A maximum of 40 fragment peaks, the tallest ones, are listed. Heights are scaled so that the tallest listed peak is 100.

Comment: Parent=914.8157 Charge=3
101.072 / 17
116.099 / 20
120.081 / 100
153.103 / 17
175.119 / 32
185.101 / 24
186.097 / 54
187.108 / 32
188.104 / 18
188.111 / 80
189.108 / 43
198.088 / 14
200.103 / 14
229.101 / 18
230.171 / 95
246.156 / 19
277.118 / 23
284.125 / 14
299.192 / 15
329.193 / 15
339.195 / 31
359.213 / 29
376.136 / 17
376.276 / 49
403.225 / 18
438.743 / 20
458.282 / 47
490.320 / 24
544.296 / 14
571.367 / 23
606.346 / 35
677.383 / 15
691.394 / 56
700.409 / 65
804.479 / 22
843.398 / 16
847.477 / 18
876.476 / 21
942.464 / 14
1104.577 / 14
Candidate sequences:
#1 [+229.1629]-K[+100.0160]IEFEQFLPMM[+15.9949]QAISNNK[+229.1629]	55%
#2 [+229.1629]-K[+100.0160]IEFEQFLPM[+15.9949]MQAISNNK[+229.1629]	30%
These differ only in where the modification sits.
Source protein: Myosin light chain 1/3, skeletal muscle isoform (Myl1, P05977)
Taxon: Mus musculus
Neutral mass: 2741.425 Da
Interpreted peaks, taking the likeliest candidate:
376.276: y1 +K[+229.1629]
490.320: y2 +N
691.394: y4 +SN
804.479: y5 +I
458.282: b1 +[+229.1629]-K[+100.0160]
571.367: b2 +I
700.409: b3 +E
847.477: b4 +F
1104.577: b6 +EQ
376.136: internal PMM[+15.9949]
101.072: imm(Q)
120.081: imm(F)
230.171: tag ion

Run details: The biological source of the sample is Mus musculus. Experimental condition: strain: C57BL/6 background; material: tibialis anterior muscle; health: mixed: healthy and Duchenne muscular dystrophy models; time: 16 weeks of age; multiplexed genotypes: wild type, mdx, mdx52 (3 mice each); fraction: IEF fraction 37. Proteins were digested with trypsin. Instrument: Q Exactive (fragmentation by HCD).